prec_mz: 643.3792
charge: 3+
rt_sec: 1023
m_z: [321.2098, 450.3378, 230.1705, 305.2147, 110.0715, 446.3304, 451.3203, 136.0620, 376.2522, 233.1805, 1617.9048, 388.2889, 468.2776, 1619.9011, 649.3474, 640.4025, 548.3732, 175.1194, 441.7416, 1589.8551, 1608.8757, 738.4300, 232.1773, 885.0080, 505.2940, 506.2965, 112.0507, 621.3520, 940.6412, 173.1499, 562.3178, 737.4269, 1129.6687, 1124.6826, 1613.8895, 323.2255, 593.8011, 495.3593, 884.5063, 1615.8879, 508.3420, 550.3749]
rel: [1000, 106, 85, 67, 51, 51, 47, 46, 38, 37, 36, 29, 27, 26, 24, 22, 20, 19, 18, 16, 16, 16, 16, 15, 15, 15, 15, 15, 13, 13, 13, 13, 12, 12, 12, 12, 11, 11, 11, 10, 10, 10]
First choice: [TMTpro]-AEGSPNQGK[TMTpro]K[TMTpro] (probable, 90%)
Formula: C65[13C]21H145N17[15N]6O25 | Calculated monoisotopic mass: 1927.1309 Da | Precursor mass error: -7.8 ppm | Bond coverage: 6 of 9 | Species: Homo sapiens | Precursor neutral mass: 1927.116 Da | Order not shown by the fragments: P5-Q7, G8-K9
Labelled peaks: whole tag 305.2147; b1 376.2522; y1 451.3203; b2 505.2940; b3 562.3178; a4 621.3520; y6++ 640.4025; b4 649.3474; y3 940.6412

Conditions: Sampled organism(s): Homo sapiens. Recorded for this sample: strain: LNCaP; material: nuclear lysate. The protease here was trypsin. Instrument: Orbitrap Exploris 480 (fragmentation by HCD).